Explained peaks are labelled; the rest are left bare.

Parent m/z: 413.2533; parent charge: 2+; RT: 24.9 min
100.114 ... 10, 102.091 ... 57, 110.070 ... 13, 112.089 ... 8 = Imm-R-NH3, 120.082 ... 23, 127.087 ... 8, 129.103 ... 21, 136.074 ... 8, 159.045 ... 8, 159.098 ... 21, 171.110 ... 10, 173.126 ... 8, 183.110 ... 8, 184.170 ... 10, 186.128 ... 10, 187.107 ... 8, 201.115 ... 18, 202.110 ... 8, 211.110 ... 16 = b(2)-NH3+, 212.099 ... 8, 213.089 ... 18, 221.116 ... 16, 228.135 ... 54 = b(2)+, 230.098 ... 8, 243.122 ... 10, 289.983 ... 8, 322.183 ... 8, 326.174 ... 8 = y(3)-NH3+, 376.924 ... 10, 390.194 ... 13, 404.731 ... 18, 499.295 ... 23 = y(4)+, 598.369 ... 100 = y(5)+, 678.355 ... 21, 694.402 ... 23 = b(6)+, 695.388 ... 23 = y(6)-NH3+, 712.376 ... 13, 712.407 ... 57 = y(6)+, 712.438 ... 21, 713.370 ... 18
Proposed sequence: LNVRPNI (95%)
PTMs: none
Calculated mass: 824.4868 Da
Cleavages seen: 4 of 6
Protein's organism: Cannabis sativa
Precursor neutral mass: 824.492 Da
Order not shown by the fragments: R4-N6

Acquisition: The biological source of the sample is Cannabis sativa. Sample details: material: hypocotyl; treatment: control. For digestion, trypsin was used. For these measurements the instrument was TripleTOF 6600 and fragmentation was done by CID.